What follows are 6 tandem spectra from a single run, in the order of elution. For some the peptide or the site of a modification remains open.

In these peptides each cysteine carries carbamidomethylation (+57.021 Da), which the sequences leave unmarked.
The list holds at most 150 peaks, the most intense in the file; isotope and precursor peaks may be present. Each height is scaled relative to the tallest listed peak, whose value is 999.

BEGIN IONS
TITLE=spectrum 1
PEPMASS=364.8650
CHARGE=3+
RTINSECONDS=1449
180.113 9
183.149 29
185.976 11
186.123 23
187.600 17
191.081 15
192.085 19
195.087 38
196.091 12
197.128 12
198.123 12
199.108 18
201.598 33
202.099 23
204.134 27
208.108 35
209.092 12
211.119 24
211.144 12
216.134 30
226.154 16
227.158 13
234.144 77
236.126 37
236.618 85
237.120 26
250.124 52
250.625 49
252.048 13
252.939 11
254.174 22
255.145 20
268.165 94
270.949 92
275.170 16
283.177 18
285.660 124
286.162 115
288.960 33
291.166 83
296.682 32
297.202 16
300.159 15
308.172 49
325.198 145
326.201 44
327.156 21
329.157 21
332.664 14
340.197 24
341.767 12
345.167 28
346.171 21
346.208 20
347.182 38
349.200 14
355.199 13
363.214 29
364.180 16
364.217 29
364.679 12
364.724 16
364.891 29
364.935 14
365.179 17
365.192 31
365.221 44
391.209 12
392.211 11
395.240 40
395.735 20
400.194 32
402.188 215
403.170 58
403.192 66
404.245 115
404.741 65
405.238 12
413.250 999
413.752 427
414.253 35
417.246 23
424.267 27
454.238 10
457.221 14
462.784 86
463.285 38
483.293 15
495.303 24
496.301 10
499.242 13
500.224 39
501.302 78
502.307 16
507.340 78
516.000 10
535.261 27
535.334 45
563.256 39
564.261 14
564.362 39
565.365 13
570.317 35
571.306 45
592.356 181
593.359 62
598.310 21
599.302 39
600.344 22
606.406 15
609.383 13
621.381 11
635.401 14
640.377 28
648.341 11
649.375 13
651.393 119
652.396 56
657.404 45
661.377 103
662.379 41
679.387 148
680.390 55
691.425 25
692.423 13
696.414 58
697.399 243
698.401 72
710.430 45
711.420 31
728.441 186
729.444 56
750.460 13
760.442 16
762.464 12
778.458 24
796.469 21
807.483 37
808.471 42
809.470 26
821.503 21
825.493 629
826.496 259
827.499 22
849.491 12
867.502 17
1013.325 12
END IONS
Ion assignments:
y2+ +GK: 204.134
y3+ +A: 275.170
y4+ +A: 346.208
y5+ +A: 417.246
b3+ +RGD: 329.157
b4+ +A: 400.194
b5+ +Y: 563.256
y2-H2O+: 186.123
b4-NH3++: 192.085
a5+: 535.261
b5+ 13C: 564.261
Likeliest peptide: RGDAYLAAAGK
Estimated confidence: strong, 90%
Molecular formula: C47H77N15O15; Calculated monoisotopic mass: 1091.5724 Da; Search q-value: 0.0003; Taxon: Chaetomium thermophilum

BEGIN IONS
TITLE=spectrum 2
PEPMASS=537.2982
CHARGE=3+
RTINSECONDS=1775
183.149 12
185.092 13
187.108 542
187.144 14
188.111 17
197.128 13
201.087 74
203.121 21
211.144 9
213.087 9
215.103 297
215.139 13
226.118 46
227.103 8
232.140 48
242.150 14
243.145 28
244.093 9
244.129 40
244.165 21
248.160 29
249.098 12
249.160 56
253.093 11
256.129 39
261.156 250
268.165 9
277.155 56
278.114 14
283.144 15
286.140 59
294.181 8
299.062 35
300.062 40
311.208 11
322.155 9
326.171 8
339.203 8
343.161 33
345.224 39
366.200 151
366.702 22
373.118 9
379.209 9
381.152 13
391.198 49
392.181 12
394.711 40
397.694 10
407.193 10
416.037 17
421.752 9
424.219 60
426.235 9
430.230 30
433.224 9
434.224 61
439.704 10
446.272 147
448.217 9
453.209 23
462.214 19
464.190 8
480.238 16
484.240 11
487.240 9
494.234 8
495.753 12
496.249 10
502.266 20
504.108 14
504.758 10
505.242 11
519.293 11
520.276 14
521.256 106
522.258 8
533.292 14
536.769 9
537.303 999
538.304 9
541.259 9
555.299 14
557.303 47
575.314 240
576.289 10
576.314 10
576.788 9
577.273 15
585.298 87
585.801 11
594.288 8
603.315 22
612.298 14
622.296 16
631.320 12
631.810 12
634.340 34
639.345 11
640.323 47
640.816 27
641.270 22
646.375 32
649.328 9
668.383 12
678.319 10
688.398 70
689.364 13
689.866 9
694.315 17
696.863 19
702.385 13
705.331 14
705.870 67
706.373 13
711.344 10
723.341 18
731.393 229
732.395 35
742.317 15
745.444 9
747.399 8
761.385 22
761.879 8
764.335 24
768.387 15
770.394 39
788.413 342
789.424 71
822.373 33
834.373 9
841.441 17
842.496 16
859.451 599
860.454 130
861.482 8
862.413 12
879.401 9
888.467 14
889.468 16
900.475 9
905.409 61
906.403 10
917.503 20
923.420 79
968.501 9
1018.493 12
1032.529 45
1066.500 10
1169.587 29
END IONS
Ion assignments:
y4+: 434.224
y5+ +V: 533.292
y6+ +I: 646.375
y7+ +V: 745.444
y8+ +P: 842.496
y8++: 421.752
b3+ +GPI: 268.165
b6+ +KDQ: 639.345
b7+ +E: 768.387
b8++ +P: 433.224
b8-H2O++: 424.219
Likeliest peptide: GPIKDQEPVIVTGEK
Estimated confidence: strong, 90%
Molecular formula: C71H120N18O24; Calculated monoisotopic mass: 1608.8723 Da; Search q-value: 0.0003; Taxon: Chaetomium thermophilum
Probable second peptide in the scan: DVAGPLSGETK (2+), giving b2+ 215.103, y2+ 248.160, b3+ 286.140, b4+ 343.161, y5+ 521.256, y6+ 634.340, y7+ 731.393, y8+ 788.413, y9+ 859.451

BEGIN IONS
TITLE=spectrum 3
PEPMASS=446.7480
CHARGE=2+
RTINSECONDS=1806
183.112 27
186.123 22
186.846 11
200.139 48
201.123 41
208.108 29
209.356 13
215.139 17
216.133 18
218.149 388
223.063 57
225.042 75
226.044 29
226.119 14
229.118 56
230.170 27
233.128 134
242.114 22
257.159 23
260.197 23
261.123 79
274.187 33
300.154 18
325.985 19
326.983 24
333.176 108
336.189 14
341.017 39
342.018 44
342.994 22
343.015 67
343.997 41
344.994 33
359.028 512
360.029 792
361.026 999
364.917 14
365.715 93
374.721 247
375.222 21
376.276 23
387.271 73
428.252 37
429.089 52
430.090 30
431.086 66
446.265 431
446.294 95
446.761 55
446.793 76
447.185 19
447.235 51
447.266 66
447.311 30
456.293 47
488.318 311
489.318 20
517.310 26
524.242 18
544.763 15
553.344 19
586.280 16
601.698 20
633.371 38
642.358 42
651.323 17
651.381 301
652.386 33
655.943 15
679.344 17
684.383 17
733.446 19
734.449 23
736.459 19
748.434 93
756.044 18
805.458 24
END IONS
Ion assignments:
y2+ +VR: 274.187
y3+ +L: 387.271
y4+ +T: 488.318
y5+ +Y: 651.381
y6+ +P: 748.434
y6++: 374.721
y7+ +G: 805.458
b3+ +SGP: 242.114
y2-NH3+: 257.159
y5-H2O+: 633.371
y6-H2O++: 365.715
y6++ 13C: 375.222
y4+ 13C: 489.318
y5+ 13C: 652.386
Likeliest peptide: SGPYTLVR
Estimated confidence: very strong, 99%
Molecular formula: C40H65N11O12; Calculated monoisotopic mass: 891.4814 Da; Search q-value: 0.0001; Taxon: Chaetomium thermophilum

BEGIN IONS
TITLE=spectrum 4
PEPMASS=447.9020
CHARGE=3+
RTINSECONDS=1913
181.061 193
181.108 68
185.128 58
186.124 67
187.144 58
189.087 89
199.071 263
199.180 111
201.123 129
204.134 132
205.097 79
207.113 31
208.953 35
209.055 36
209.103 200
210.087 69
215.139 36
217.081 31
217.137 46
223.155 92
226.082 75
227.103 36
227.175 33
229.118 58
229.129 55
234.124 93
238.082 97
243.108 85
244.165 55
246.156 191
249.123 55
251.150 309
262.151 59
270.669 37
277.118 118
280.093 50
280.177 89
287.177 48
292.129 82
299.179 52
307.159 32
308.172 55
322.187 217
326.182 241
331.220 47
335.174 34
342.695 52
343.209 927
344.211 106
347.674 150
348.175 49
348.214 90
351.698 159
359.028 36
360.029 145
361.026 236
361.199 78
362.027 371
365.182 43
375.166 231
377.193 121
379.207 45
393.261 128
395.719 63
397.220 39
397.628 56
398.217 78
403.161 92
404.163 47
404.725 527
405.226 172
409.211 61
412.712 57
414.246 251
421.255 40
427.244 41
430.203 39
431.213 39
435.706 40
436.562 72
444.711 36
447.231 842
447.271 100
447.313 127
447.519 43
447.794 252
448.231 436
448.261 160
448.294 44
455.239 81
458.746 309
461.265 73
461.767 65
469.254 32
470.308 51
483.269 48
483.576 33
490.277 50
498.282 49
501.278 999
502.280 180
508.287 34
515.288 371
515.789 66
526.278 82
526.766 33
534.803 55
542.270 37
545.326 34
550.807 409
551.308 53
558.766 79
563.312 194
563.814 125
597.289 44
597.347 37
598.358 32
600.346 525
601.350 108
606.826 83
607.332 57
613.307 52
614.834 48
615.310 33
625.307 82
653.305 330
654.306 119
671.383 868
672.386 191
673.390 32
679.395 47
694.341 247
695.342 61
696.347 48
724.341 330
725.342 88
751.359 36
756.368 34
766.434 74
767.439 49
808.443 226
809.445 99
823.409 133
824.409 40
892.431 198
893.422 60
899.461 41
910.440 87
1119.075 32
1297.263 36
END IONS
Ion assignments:
y2+ +AR: 246.156
y3+ +P: 343.209
y4+ +A: 414.246
y5+ +S: 501.278
y6+ +V: 600.346
y7+ +A: 671.383
y8+ +H: 808.443
y8++: 404.725
y9++ +L: 461.265
y10++ +F: 534.803
y11++ +G: 563.312
y12++ +S: 606.826
b2+ +ES: 217.081
y2-NH3+: 229.129
y3-NH3+: 326.182
y4-NH3+: 397.220
y5-H2O+: 483.269
y8-H2O++: 395.719
b2-H2O+: 199.071
b4-H2O+: 403.161
b6-H2O+: 653.305
b7-H2O+: 724.341
b8-H2O+: 823.409
b9-H2O+: 910.440
a2+: 189.087
HA-CO internal: 181.108
GF internal: 205.097
HA internal: 209.103
LH-CO internal: 223.155
LH internal: 251.150
SGF internal: 292.129
HAV internal: 308.172
LHA internal: 322.187
FLH internal: 398.217
LHAV internal: 421.255
GFLH internal: 455.239
FLHA internal: 469.254
y3+ 13C: 344.211
b4-H2O+ 13C: 404.163
y8++ 13C: 405.226
y9++ 13C: 461.767
y5+ 13C: 502.280
y11++ 13C: 563.814
y6+ 13C: 601.350
y12++ 13C: 607.332
b6-H2O+ 13C: 654.306
y7+ 13C: 672.386
y7+ 13C2: 673.390
b7-H2O+ 13C: 725.342
y8+ 13C: 809.445
b8-H2O+ 13C: 824.409
Likeliest peptide: ESGFLHAVSAPAR
Estimated confidence: very strong, 99%
Molecular formula: C59H92N18O18; Calculated monoisotopic mass: 1340.6837 Da; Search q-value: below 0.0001; Taxon: Chaetomium thermophilum

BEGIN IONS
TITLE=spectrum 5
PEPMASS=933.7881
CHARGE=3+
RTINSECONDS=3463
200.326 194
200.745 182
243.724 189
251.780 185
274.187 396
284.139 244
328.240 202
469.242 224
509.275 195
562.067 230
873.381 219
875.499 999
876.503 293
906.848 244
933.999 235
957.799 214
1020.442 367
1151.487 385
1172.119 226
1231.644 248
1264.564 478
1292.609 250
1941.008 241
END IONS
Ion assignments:
y2+ +VR: 274.187
y7+: 875.499
b8+: 873.381
b9+ +F: 1020.442
b10+ +M: 1151.487
b11+ +I: 1264.564
PW internal: 284.139
y7+ 13C: 876.503
Likeliest peptide: DIYGEGTHFMIPWFETPIIYDVR
Estimated confidence: strong, 90%
Molecular formula: C133H187N29O36S; Calculated monoisotopic mass: 2798.3414 Da; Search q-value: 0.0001; Taxon: Chaetomium thermophilum

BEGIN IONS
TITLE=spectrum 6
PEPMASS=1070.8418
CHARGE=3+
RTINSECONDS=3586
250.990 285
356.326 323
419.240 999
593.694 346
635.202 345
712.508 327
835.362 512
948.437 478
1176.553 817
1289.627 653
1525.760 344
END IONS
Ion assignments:
y3+ +PFR: 419.240
y7+: 835.362
y8+ +L: 948.437
y10+ +DL: 1176.553
y11+ +I: 1289.627
Likeliest peptide: GLFETTEWSLQTEDGQVIDLLEDGDPFR
Estimated confidence: weak, 60%

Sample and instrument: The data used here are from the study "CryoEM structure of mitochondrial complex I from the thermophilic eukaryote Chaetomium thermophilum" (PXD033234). The sample was sourced from Thermochaetoides thermophila. Sample conditions: material: purified mitochondrial complex I. The proteins had been digested by trypsin. Precursors were fragmented using HCD; instrument: Orbitrap Fusion Lumos.